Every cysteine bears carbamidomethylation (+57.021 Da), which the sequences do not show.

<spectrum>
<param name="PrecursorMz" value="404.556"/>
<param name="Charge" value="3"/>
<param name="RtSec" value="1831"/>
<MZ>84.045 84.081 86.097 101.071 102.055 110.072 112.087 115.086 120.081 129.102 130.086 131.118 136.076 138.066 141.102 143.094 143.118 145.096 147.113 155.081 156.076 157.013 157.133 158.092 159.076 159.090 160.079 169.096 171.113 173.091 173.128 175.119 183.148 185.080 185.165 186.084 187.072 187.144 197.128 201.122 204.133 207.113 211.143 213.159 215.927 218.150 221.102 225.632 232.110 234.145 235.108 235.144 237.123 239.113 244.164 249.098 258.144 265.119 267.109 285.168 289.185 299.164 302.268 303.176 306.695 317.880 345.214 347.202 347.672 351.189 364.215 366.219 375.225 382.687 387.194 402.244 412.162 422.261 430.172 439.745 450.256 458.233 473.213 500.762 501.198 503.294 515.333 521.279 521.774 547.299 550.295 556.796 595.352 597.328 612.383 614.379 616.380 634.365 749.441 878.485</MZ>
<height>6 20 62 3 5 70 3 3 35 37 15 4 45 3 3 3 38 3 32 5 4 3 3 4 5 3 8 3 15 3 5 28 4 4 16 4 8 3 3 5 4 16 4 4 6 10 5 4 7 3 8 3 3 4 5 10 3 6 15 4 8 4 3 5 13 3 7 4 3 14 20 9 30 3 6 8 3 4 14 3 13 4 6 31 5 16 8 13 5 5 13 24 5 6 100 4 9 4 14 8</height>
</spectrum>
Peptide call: VAYEHPLVQR
Certainty: confident
Other contenders: none close
Calculated mass: 1210.6459 Da; Bond coverage: 9 of 9; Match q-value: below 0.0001; From protein: Adenylosuccinate lyase (Adsl, D8LG38); Location: 21-30; Species: Ectocarpus siliculosus; Observed mass: 1210.646 Da; Order taken from the database: none
Interpreted peaks: 612.383 [y5+], 110.072 [immonium H], 86.097 [immonium L/I], 136.076 [immonium Y], 143.118 [a2+], 375.225 [y6++], 175.119 [y1+], 556.796 [y9++], 185.165 [LV-CO internal], 207.113 [AY-CO internal], 171.113 [b2+], 267.109 [EH internal], 430.172 [YEH internal], 749.441 [y6+], 521.279 [y8++], 306.695 [y5++], 249.098 [EH-H2O internal], 515.333 [y4+], 235.108 [AY internal], 878.485 [y7+], 402.244 [y3+], 84.045 [immonium E-H2O], 102.055 [immonium E], 303.176 [y2+], 595.352 [y5-NH3+], 239.113 [EH-CO internal], 183.148 [PL-CO internal], 213.159 [LV internal], 158.092 [y1-NH3+], 285.168 [y2-H2O+], 211.143 [PL internal], 112.087 [immonium R-NH3], 412.162 [YEH-H2O internal], 101.071 [immonium Q], 439.745 [y7++]

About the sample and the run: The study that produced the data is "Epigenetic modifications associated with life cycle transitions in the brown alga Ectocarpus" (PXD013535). Material from Ectocarpus siliculosus was analysed. Protease: trypsin. Fragmentation: HCD; instrument: Q Exactive HF-X.